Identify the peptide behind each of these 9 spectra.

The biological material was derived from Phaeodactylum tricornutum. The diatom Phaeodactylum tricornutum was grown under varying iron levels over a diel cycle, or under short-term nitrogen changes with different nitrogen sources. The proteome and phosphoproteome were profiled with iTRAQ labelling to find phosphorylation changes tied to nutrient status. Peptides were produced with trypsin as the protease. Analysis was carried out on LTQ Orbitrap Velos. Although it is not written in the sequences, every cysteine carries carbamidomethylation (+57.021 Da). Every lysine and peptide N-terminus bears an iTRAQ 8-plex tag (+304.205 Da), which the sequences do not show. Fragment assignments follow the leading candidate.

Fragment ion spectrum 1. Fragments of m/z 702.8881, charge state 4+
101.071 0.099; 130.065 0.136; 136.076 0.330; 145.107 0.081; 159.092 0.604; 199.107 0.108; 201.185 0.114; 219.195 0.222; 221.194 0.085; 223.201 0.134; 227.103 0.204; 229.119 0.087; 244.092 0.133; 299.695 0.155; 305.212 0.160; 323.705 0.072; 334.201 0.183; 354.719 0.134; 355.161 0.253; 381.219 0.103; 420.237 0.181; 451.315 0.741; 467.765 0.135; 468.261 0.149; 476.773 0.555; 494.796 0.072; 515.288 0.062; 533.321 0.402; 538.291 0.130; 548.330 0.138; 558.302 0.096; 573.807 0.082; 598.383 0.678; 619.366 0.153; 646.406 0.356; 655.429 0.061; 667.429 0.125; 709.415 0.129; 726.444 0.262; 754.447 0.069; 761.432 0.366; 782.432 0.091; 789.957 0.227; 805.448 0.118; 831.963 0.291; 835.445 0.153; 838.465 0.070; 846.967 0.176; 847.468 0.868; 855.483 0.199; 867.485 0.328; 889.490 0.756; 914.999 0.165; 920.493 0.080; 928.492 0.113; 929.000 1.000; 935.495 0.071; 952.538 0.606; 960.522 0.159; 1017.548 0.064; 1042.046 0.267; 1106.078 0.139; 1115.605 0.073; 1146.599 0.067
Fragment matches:
451.315,y1+
598.383,y2+
299.695,y2++
726.444,y3+
855.483,y4+
952.538,y5+
476.773,y5++
1115.605,y6+
558.302,y6++
831.963,y8++
867.485,y9++
960.522,y10++
420.237,b1+
533.321,b2+
646.406,b3+
761.432,b4+
889.490,b5+
1146.599,b7+
789.957,b8++
847.468,b9++
929.000,b10++
1042.046,b12++
1106.078,b13++
709.415,y3-NH3+
838.465,y4-NH3+
467.765,y5-H2O++
468.261,y5-NH3++
920.493,b10-NH3++
199.107,internal PE-CO
227.103,internal PE
229.119,internal LD
244.092,internal DQ
355.161,internal PEQ
548.330,internal KD
619.366,internal AKD
782.432,internal AKDY
805.448,internal WAKD
101.071,imm Q
136.076,imm Y
159.092,imm W
305.212,tag ion
Putative peptide: DLLDQWAKDYPEQFK, 99%
Bonds covered: 14 of 14 | Taxon: Phaeodactylum tricornutum

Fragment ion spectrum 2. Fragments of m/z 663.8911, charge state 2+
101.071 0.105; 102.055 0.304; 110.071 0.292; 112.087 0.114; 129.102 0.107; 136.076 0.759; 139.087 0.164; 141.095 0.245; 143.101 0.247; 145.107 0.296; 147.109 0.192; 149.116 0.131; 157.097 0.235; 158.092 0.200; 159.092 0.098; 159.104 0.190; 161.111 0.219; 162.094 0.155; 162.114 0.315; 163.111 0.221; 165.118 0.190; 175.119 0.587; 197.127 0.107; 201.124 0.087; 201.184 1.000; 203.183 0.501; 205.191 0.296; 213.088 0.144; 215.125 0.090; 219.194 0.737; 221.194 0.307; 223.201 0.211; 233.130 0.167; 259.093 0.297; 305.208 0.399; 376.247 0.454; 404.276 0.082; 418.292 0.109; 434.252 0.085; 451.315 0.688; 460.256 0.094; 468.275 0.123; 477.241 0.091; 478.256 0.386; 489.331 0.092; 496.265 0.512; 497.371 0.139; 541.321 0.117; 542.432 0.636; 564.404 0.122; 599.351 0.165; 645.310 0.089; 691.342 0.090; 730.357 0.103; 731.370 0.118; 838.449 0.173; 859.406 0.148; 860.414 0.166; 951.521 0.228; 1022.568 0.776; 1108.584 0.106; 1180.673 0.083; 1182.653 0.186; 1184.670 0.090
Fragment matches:
175.119,y1+
477.241,y5+
838.449,y8+
951.521,y9+
376.247,b1+
489.331,b2+
158.092,y1-NH3+
112.087,imm R-NH3
Putative peptide: ALTFLTSGGR, 90%
Bonds covered: 4 of 9 | Taxon: Phaeodactylum tricornutum

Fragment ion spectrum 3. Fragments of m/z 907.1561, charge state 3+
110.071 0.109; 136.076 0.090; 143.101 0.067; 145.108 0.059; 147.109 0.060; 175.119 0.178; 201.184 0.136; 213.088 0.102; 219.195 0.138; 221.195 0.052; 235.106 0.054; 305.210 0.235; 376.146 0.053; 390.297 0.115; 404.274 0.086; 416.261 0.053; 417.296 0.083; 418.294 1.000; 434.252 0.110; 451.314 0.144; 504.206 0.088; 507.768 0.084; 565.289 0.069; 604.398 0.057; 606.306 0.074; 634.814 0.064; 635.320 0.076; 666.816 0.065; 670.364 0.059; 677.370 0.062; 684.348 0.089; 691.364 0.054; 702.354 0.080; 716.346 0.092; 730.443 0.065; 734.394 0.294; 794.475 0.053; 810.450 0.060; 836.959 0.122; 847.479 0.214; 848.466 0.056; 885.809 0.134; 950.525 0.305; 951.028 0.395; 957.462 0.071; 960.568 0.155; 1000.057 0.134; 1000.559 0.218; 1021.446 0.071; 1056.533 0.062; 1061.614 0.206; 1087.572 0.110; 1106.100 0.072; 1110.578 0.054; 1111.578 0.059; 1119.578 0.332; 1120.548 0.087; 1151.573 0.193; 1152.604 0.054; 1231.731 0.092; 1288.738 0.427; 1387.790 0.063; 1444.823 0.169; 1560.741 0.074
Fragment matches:
175.119,y1+
677.370,y7+
734.394,y8+
847.479,y9+
960.568,y10+
1061.614,y11+
1231.731,y13+
1288.738,y14+
1387.790,y15+
1444.823,y16+
1151.573,y24++
418.294,b1+
730.443,b5+
434.252,b6++
507.768,b7++
666.816,b10++
716.346,b11++
1119.578,y24-CH4SO++
1110.578,b8-H2O+
390.297,a1+
885.809,prec-CH4SO+++
110.071,imm H
305.210,tag ion
1111.578,b8-H2O+ iso1
Putative peptide: IPGSAHM[Oxidation]NM[Oxidation]GVGGLTILGGVAGFAR, 90%
Bonds covered: 14 of 24 | Taxon: Phaeodactylum tricornutum

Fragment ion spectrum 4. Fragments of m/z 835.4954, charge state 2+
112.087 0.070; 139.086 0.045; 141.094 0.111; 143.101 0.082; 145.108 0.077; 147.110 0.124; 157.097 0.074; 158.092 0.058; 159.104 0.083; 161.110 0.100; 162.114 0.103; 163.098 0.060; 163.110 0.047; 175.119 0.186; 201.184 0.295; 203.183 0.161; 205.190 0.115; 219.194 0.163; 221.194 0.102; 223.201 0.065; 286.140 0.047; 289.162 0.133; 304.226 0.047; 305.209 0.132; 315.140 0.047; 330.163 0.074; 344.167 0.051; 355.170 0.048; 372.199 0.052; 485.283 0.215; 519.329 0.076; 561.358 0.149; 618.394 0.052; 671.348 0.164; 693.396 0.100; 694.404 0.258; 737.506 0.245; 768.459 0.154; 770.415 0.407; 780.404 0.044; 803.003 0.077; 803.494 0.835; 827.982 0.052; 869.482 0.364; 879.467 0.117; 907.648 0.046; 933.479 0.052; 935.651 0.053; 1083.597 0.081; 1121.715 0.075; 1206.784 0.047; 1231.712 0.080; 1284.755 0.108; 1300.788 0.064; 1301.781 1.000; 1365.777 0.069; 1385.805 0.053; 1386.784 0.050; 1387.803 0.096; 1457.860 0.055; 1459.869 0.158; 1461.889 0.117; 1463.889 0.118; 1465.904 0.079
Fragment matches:
175.119,y1+
289.162,y3+
933.479,y9+
737.506,b1+
935.651,b3+
1121.715,b5+
561.358,b5++
158.092,y1-NH3+
372.199,y4-CH4SO+
485.283,y5-CH4SO+
671.348,y7-CH4SO+
770.415,y8-CH4SO+
869.482,y9-CH4SO+
907.648,a3+
803.494,prec-CH4SO++
112.087,imm R-NH3
Putative peptide: KVVGELM[Oxidation]GGR, 90%
Bonds covered: 5 of 9 | Taxon: Phaeodactylum tricornutum

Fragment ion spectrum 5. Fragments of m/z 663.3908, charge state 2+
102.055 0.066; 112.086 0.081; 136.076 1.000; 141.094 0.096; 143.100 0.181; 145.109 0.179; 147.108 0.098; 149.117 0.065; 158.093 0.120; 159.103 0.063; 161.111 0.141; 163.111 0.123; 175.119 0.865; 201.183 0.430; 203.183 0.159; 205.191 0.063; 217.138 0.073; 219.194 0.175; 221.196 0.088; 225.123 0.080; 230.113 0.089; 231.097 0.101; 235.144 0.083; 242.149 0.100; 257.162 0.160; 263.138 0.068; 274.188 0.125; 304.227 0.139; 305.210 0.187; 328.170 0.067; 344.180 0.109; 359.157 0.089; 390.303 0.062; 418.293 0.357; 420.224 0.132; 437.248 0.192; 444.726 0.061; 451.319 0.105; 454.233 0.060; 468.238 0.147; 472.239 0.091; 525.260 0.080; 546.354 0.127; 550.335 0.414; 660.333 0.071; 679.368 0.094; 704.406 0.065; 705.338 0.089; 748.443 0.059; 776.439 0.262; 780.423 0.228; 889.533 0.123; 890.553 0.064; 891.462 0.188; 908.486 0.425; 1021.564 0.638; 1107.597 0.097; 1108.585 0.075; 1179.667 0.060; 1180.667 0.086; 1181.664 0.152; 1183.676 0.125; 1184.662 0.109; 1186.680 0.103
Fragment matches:
175.119,y1+
274.188,y2+
437.248,y3+
550.335,y4+
679.368,y5+
780.423,y6+
908.486,y7+
418.293,b1+
546.354,b2+
776.439,b4+
889.533,b5+
158.093,y1-NH3+
257.162,y2-NH3+
420.224,y3-NH3+
891.462,y7-NH3+
390.303,a1+
230.113,internal QT
231.097,internal TE
235.144,internal YV-CO
263.138,internal YV
344.180,internal TEL
359.157,internal QTE
472.239,internal QTEL
102.055,imm E
112.086,imm R-NH3
136.076,imm Y
305.210,tag ion
Putative peptide: IQTELYVR, 99%
Bonds covered: 7 of 7 | Taxon: Phaeodactylum tricornutum

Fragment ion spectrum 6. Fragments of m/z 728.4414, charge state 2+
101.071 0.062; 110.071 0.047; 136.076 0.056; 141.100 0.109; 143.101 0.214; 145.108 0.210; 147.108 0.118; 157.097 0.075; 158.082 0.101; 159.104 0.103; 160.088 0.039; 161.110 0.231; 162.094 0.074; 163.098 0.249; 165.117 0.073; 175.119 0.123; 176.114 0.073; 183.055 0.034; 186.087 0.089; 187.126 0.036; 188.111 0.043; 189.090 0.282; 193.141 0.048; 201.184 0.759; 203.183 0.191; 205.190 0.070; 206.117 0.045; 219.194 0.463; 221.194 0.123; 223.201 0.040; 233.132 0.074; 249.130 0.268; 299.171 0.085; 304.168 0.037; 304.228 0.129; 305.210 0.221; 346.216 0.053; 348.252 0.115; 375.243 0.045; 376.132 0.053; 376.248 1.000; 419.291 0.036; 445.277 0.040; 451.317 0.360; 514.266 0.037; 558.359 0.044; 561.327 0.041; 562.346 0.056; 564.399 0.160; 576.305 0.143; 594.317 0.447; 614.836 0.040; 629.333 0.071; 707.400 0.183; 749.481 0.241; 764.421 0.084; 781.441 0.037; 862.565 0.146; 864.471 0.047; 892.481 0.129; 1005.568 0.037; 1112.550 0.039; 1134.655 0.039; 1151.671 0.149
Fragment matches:
451.317,y1+
564.399,y2+
749.481,y4+
375.243,y4++
707.400,b4+
764.421,b5+
892.481,b6+
1005.568,b7+
445.277,y6-H2O++
101.071,imm Q
305.210,tag ion
Putative peptide: MIGTGQLK, 90%
Bonds covered: 4 of 7 | Taxon: Phaeodactylum tricornutum

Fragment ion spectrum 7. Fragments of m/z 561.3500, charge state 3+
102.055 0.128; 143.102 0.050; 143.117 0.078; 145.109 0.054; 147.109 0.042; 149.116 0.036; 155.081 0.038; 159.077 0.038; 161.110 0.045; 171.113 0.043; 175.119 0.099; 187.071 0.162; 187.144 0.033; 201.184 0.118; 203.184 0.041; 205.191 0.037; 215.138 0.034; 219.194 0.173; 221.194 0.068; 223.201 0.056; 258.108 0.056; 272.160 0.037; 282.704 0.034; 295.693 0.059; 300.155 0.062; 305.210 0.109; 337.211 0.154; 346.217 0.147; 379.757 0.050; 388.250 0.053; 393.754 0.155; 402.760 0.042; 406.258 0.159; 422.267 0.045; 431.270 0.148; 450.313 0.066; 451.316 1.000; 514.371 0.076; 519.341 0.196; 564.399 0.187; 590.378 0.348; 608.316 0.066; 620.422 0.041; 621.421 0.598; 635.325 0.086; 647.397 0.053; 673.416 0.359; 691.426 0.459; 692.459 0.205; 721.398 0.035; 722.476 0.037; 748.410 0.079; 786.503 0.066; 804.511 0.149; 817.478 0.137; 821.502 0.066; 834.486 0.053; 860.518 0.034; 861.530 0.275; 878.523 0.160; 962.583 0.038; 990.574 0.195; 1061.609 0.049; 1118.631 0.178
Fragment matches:
451.316,y1+
564.399,y2+
282.704,y2++
621.421,y3+
692.459,y4+
821.502,y5+
878.523,y6+
406.258,b1+
519.341,b2+
590.378,b3+
691.426,b4+
804.511,b5+
861.530,b6+
990.574,b7+
1061.609,b8+
1118.631,b9+
860.518,y6-H2O+
673.416,b4-H2O+
786.503,b5-H2O+
962.583,a7+
143.117,internal LG-CO
159.077,internal GE-CO
171.113,internal LG
187.071,internal GE
187.144,internal TL-CO
215.138,internal TL
258.108,internal GEA
272.160,internal TLG
300.155,internal LGE
102.055,imm E
305.210,tag ion
Putative peptide: TIATLGEAGIK, 99%
Bonds covered: 10 of 10 | Taxon: Phaeodactylum tricornutum

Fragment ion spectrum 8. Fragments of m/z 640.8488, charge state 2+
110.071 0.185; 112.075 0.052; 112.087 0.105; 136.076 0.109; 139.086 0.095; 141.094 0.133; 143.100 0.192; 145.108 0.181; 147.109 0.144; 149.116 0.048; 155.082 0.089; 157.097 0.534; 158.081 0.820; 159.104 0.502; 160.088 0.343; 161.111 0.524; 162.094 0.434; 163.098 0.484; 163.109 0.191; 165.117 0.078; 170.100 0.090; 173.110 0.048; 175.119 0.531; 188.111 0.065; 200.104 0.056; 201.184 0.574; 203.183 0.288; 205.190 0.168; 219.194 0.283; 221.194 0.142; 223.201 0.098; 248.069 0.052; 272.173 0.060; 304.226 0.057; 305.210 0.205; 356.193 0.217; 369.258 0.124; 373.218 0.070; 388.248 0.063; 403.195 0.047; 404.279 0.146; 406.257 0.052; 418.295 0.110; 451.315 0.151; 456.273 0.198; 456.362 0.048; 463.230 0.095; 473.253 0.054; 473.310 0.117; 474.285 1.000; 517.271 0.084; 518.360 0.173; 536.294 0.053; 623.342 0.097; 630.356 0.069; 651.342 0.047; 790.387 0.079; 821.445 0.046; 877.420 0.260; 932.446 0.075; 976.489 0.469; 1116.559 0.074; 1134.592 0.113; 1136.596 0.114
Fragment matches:
175.119,y1+
373.218,y3+
517.271,y5+
630.356,y6+
790.387,y7+
877.420,y8+
404.279,b1+
651.342,b3+
821.445,b5+
356.193,y3-NH3+
623.342,a3+
112.087,imm R-NH3
305.210,tag ion
Putative peptide: VSCLGSPTR, 90%
Bonds covered: 7 of 8 | Taxon: Phaeodactylum tricornutum

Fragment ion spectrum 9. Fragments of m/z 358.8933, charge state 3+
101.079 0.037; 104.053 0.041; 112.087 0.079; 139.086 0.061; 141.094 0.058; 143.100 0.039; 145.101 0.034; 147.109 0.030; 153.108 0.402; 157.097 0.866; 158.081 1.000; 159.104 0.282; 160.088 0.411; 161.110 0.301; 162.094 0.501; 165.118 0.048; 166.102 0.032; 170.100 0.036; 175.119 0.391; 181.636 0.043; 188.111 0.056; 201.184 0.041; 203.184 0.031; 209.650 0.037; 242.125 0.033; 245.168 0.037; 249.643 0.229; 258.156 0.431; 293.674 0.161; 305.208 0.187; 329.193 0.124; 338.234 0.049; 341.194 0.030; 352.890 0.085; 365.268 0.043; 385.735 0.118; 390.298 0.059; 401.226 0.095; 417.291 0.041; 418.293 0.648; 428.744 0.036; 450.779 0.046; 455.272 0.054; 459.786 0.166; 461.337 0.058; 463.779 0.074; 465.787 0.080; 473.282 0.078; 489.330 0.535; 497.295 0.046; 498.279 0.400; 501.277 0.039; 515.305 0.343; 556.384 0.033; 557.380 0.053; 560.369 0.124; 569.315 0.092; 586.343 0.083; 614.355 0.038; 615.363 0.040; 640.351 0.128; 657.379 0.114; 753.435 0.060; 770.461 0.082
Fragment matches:
175.119,y1+
515.305,y4+
258.156,y4++
586.343,y5+
293.674,y5++
657.379,y6+
329.193,y6++
418.293,b1+
489.330,b2+
560.369,b3+
450.779,b6++
401.226,y3-NH3+
497.295,y4-H2O+
498.279,y4-NH3+
249.643,y4-NH3++
569.315,y5-NH3+
640.351,y6-NH3+
390.298,a1+
461.337,a2+
352.890,prec-H2O+++
341.194,internal PSR
112.087,imm R-NH3
Putative peptide: LAAPSRR, 95%
Bonds covered: 4 of 6 | Taxon: Phaeodactylum tricornutum